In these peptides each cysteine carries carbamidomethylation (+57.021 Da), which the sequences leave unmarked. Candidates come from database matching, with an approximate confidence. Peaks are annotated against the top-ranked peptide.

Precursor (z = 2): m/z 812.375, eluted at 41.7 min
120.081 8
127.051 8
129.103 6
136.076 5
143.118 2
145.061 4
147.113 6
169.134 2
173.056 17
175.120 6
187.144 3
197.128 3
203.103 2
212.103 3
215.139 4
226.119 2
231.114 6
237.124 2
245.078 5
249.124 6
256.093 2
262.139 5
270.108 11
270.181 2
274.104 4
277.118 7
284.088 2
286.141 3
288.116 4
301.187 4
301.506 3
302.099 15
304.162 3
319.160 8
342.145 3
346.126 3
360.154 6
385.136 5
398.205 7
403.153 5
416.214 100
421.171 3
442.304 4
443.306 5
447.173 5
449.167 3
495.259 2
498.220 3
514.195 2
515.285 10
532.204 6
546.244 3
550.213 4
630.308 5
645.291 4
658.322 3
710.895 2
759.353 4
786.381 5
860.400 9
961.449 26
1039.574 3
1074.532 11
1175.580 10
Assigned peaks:
147.113	y1+
262.139	y2+
319.160	y3+
416.214	y4+
515.285	y5+
630.308	y6+
759.353	y7+
860.400	y8+
961.449	y9+
1074.532	y10+
1175.580	y11+
173.056	b2+
302.099	b3+
449.167	b4+
550.213	b5+
129.103	y1-H2O+
398.205	y4-H2O+
284.088	b3-H2O+
532.204	b5-H2O+
645.291	b6-H2O+
145.061	a2+
274.104	a3+
421.171	a4+
169.134	VP-CO internal
187.144	TI-CO internal
197.128	VP internal
203.103	TT internal
215.139	TI internal
231.114	FT-H2O internal
245.078	DE internal
249.124	FT internal
270.108	PGD internal
277.118	EF internal
346.126	TED internal
447.173	TTED internal
120.081	Imm-F
Proposed sequence: GDEFTITTEDVPGDK (99%)
Mods: none
Molecular formula: C69H106N16O29
Theoretical neutral mass: 1622.7312 Da
Bond coverage: 13 of 14
Observed mass: 1622.735 Da

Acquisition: The sample analysed here came from Streptomyces peucetius subsp. caesius. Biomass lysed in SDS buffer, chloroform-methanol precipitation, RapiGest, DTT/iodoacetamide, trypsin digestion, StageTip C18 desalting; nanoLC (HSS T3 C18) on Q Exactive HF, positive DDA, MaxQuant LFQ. Proteolysis was carried out with trypsin. Peptides were fragmented with HCD and the spectra were recorded on Q Exactive HF.